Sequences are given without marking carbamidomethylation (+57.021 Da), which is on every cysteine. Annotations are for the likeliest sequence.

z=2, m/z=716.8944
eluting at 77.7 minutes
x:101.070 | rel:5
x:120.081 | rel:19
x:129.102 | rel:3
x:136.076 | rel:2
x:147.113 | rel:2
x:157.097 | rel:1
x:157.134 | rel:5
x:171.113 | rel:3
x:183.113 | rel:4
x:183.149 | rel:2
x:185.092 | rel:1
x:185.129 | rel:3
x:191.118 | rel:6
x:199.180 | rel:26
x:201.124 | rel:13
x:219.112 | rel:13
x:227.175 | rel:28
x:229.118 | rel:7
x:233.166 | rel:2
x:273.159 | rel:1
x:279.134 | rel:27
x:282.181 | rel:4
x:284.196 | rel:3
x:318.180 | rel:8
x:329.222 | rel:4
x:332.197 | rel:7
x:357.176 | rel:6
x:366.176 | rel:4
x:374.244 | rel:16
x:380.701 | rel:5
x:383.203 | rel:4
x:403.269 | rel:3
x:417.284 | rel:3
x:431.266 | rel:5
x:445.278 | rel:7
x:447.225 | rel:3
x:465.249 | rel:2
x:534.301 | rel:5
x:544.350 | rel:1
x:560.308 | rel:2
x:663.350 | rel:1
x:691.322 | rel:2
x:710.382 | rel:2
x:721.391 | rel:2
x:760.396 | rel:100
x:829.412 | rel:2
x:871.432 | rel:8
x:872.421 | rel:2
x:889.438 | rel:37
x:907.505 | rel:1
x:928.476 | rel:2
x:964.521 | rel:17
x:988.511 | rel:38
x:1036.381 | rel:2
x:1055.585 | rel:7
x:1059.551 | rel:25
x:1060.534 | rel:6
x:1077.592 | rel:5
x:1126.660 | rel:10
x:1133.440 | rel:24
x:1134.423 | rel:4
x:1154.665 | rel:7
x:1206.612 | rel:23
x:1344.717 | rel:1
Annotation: immonium F 120.081; immonium Y 136.076; internal AV 171.113; internal FA-CO 191.118; a2 199.180; internal VE-CO 201.124; internal FA 219.112; b2 227.175; internal VE 229.118; y2 279.134; internal FAV 318.180; internal LFA 332.197; b3 374.244; y6++ 380.701; internal PER 383.203; a4 417.284; internal LFAV 431.266; b4 445.278; internal FAVE 447.225; y4 534.301; b5 544.350; y5 663.350; y6 760.396; y7-H2O 871.432; y7-NH3 872.421; y7 889.438; y8 988.511; b9 1055.585; y9 1059.551; a10 1126.660; b10 1154.665; y10 1206.612
Candidate peptides: {"LLFAVEPERVPY": "near certain, 99%"}
Modifications: none | Molecular formula: C69H105N15O18 | Backbone bonds with an ion: 9 of 11 | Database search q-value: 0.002 | Protein: Cytosol aminopeptidase (S-Lap2, Q9VSM7) | Organism: Drosophila melanogaster | Observed mass: 1431.774 Da | Specificity: one end was not made by the enzyme | Order not shown by the fragments: P11-Y12

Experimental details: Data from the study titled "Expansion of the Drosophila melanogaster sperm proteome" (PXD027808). Species of origin: Drosophila melanogaster. Recorded for this sample: strain: w1118; material: sperm from seminal vesicles; time: 7 days old; medium: cornmeal medium. Cleaved with trypsin. The spectra were recorded on Q Exactive.